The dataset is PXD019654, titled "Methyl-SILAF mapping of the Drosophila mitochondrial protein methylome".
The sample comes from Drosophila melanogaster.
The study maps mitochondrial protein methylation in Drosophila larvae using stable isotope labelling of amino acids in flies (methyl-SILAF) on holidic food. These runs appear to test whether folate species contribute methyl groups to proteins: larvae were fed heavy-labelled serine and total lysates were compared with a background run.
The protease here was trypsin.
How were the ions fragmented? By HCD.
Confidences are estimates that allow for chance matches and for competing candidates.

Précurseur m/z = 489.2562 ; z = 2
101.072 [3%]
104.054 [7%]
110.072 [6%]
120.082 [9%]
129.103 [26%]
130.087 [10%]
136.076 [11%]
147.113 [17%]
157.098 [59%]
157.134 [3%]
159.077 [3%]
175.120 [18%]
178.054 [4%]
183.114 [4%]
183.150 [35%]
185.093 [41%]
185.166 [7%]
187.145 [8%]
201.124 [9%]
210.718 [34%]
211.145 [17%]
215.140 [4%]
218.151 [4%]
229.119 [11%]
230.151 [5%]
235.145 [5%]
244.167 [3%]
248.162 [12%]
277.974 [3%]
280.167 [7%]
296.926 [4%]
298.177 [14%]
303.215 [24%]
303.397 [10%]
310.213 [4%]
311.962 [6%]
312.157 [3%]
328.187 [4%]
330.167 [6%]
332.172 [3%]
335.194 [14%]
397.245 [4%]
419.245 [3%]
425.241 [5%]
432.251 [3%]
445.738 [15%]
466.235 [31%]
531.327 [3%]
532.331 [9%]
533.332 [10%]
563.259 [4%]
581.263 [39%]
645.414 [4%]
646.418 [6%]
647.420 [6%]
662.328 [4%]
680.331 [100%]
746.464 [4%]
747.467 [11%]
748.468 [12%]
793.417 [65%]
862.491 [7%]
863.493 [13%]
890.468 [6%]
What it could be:
1. SPIVDMSTK | 99%
Precursor error: +8.1 ppm; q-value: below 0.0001; Protein: Glutaredoxin-2, mitochondrial (Grx1, Q9VVT6); Observed mass: 976.498 Da; Residues whose order the peaks leave open: none
Ion assignments: 104.054: M immonium, 129.103: y1-H2O, 130.087: y1-NH3, 147.113: y1, 157.098: a2, 183.150: internal PI-CO, 185.093: b2, 211.145: internal PI, 230.151: y2-H2O, 248.162: y2, 280.167: b3-H2O, 298.177: b3, 310.213: internal PIV, 328.187: internal IVD, 335.194: y3, 397.245: b4, 425.241: internal PIVD, 445.738: y8 2+, 466.235: y4, 581.263: y5, 680.331: y6, 793.417: y7, 890.468: y8